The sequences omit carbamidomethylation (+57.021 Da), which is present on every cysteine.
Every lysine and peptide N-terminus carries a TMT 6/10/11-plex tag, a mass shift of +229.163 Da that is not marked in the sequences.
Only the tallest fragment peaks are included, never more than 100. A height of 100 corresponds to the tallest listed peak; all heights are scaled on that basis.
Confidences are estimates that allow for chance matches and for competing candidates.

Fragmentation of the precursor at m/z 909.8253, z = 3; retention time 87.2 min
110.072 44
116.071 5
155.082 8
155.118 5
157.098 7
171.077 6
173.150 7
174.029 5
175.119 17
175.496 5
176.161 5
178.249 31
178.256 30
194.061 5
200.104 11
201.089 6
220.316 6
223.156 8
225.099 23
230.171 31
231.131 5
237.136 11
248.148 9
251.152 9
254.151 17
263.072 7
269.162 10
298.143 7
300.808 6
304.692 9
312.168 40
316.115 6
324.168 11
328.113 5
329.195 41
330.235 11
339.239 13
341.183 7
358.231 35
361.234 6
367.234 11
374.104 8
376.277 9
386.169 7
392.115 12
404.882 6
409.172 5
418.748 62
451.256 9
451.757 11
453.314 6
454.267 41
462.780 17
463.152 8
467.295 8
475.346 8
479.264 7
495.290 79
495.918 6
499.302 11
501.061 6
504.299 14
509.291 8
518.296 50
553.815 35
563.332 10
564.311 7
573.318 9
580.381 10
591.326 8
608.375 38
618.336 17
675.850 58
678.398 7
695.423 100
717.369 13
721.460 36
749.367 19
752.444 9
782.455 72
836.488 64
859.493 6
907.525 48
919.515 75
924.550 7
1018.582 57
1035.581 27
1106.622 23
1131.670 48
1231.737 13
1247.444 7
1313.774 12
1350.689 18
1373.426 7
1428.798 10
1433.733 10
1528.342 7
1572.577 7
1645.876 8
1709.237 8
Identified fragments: 175.119 is y1 | 329.195 is y3 | 499.302 is y5 | 695.423 is y7 | 782.455 is y8 | 919.515 is y9 | 1018.582 is y10 | 1131.670 is y11 | 358.231 is b1 | 495.290 is b2 | 248.148 is b2^2 | 608.375 is b3 | 304.692 is b3^2 | 721.460 is b4 | 361.234 is b4^2 | 836.488 is b5 | 418.748 is b5^2 | 907.525 is b6 | 454.267 is b6^2 | 1035.581 is b7 | 518.296 is b7^2 | 1106.622 is b8 | 553.815 is b8^2 | 618.336 is b9^2 | 1350.689 is b10 | 675.850 is b10^2 | 749.367 is b11^2 | 312.168 is y3-NH3 | 678.398 is y7-NH3 | 451.256 is y9-H2O^2 | 1313.774 is y13-CH4SO | 1428.798 is y14-CH4SO | 509.291 is b7-H2O^2 | 1433.733 is b11-CH4SO | 1645.876 is b13-CH4SO | 330.235 is a1 | 467.295 is a2 | 580.381 is a3 | 155.082 is internal PG | 157.098 is internal VG | 200.104 is internal AQ | 201.089 is internal AE | 223.156 is internal HL-CO | 225.099 is internal HS | 237.136 is internal VH | 251.152 is internal HL | 254.151 is internal PVG | 263.072 is internal DM[Oxidation] | 316.115 is internal AED | 324.168 is internal VHS | 341.183 is internal SPVG | 367.234 is internal PVGL | 374.104 is internal EDM[Oxidation]-H2O | 386.169 is internal DAQA | 392.115 is internal EDM[Oxidation] | 463.152 is internal AEDM[Oxidation] | 479.264 is internal HLLD | 110.072 is immonium H | 230.171 is whole tag
Likeliest peptide: QHLLDAQAEDM[Oxidation]VIVHSPVGLPGR
Assignment confidence: 99%
Modified residues: oxidation on M11
Calculated monoisotopic mass: 2726.4377 Da
Mass error: +6.0 ppm
Source protein: Probable nitronate monooxygenase (Dhaf_3815, B8FRS1)
Position in protein: 212-234
Organism: Desulfitobacterium hafniense
Measured neutral mass: 2726.454 Da
Stretches of unproven order: P17-V18, G19-L20, P21-G22

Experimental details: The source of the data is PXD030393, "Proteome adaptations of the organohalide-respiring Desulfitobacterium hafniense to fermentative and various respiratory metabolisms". Sample organism: Desulfitobacterium hafniense DCB-2. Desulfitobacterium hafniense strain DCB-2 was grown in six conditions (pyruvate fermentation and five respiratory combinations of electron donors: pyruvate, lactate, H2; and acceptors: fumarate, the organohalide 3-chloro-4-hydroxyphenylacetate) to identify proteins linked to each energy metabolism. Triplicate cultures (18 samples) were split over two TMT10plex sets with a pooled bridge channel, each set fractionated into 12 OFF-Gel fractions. Recorded for this sample: strain: DCB-2; material: cells; extract: OFF-Gel peptide fraction; fraction: 05. Cleaved with trypsin. MS/MS on Orbitrap Fusion Lumos, fragmentation by HCD.